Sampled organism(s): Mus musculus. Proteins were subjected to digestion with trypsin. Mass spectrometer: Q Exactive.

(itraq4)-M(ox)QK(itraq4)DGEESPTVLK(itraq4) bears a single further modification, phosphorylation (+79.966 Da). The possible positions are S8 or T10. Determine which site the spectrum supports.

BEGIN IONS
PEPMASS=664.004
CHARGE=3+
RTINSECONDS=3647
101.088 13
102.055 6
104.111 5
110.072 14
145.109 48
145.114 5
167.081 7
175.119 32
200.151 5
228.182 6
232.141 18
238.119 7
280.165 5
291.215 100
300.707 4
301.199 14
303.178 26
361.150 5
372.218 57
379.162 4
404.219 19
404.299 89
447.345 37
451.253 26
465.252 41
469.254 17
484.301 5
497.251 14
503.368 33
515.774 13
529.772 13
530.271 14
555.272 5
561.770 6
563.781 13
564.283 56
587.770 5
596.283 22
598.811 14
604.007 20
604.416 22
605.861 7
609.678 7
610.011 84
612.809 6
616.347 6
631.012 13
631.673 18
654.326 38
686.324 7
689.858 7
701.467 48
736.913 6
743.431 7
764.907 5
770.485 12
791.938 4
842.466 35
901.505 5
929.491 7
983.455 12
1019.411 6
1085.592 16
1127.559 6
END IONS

Putting the modification on S8 matches y4+ at 604.416 and y5+ at 701.467; putting it on T10 does not. Answer: S8 ((itraq4)-M(ox)QK(itraq4)DGEES(ph)PTVLK(itraq4)).

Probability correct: 0.99
Peak assignments: y1+ (291.215), y2+ (404.299), y3+ (503.368), y4+ (604.416), y5+ (701.467), y8++ (563.781), b4++ (404.219), b6++ (497.251), b7++ (561.770), y6-H3PO4+ (770.485), y8-NH3++ (555.272), y9-H3PO4+ (1085.592), y11-H3PO4++ (736.913), b4-CH4SO+ (743.431), b6-CH4SO+ (929.491), b8-H3PO4++ (596.283), imm(E) (102.055), whole tag (145.109)